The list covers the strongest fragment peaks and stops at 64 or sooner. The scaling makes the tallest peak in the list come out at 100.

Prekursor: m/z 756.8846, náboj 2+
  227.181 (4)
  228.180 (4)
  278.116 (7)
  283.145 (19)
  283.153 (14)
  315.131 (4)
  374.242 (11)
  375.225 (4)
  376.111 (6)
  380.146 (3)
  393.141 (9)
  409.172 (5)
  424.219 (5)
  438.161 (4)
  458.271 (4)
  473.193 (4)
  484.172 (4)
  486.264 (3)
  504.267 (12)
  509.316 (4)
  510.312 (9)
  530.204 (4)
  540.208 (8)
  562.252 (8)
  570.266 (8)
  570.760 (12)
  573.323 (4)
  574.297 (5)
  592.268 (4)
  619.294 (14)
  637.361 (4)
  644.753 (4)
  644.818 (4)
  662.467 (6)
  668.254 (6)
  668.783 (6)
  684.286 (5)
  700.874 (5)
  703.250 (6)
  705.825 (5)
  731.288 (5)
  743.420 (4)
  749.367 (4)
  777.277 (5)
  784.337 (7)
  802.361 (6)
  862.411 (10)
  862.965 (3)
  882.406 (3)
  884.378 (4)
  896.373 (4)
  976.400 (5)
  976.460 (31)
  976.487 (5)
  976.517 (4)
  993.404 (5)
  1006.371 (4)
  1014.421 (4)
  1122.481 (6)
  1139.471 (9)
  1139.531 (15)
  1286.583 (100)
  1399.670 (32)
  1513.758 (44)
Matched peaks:
375.225 → y3
504.267 → y4
619.294 → y5
862.411 → y7
976.460 → y8
1139.531 → y9
570.266 → y9^2+
1286.583 → y10
1399.670 → y11
374.242 → b3
486.264 → y4-18
1122.481 → y9-17
278.116 → internal-YN
393.141 → internal-YND
540.208 → internal-FYND
Sequences that fit:
1. LIFYNDKDEEVK | 0.99
Precursor mass error: +2.6 ppm
Matched intensity: 47%
Cleavages seen: 8 of 11
Measured neutral mass: 1511.755 Da
Order not shown by the fragments: D6-K7, E10-K12

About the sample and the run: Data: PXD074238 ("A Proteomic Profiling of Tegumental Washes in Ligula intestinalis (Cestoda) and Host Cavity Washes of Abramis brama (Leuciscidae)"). Sample details: extract: PBS wash with protease inhibitors. Digestion was done with trypsin. Instrument for these spectra: timsTOF Pro.